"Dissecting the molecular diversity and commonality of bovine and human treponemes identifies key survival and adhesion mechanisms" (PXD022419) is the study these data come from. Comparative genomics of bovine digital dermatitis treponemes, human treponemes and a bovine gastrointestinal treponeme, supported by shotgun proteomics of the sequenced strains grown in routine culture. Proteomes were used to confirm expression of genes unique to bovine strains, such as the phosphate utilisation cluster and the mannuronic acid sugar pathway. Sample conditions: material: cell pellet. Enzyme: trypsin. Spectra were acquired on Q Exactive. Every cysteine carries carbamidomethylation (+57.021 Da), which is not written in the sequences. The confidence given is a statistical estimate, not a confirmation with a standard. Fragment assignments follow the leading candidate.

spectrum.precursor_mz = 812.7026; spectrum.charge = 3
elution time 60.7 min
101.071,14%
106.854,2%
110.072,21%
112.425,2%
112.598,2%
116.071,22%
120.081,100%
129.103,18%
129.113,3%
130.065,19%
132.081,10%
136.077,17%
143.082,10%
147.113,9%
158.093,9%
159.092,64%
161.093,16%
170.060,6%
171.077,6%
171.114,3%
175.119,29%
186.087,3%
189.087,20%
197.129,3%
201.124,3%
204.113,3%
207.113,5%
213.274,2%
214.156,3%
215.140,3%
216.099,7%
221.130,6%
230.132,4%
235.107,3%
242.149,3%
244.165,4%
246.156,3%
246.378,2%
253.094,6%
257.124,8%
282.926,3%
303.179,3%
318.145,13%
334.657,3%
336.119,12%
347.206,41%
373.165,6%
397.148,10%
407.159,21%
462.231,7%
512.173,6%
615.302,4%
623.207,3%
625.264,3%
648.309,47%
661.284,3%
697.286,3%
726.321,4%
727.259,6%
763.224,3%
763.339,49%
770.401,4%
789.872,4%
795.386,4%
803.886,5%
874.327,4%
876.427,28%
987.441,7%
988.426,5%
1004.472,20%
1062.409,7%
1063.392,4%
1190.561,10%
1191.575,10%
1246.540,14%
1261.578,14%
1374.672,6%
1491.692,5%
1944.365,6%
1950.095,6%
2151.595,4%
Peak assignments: 175.119 [y_1] | 246.156 [y_2] | 347.206 [y_3] | 462.231 [y_4] | 648.309 [y_5] | 763.339 [y_6] | 876.427 [y_7] | 1004.472 [y_8] | 1190.561 [y_9] | 1261.578 [y_10] | 1374.672 [y_11] | 189.087 [b_2] | 1062.409 [b_10] | 1246.540 [b_12] | 158.093 [y_1-NH3] | 373.165 [y_6-H2O++] | 987.441 [y_8-NH3] | 171.077 [b_2-H2O] | 318.145 [b_3-H2O] | 161.093 [a_2] | 207.113 [internal FS-CO] | 214.156 [internal QL-CO] | 216.099 [internal SQ] | 235.107 [internal FS] | 242.149 [internal QL] | 253.094 [internal HD] | 397.148 [internal DSGH] | 101.071 [imm(Q)] | 110.072 [imm(H)] | 120.081 [imm(F)] | 129.113 [imm(R)] | 159.092 [imm(W)] | 1191.575 [y_9 isotope]
Shortlist:
- STFSQDSGHDIAWQLDWDTAR (0.99)
Mods: none
Molecular formula: C106H150N30O37
Calculated monoisotopic mass: 2435.0778 Da
Precursor error: +3.3 ppm
Bonds covered: 12 of 20
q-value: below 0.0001
Protein match: Ig-like domain-containing protein (FUT82_04270, A0AAE6IS66)
Stretches of unproven order: S1-T2, F3-D10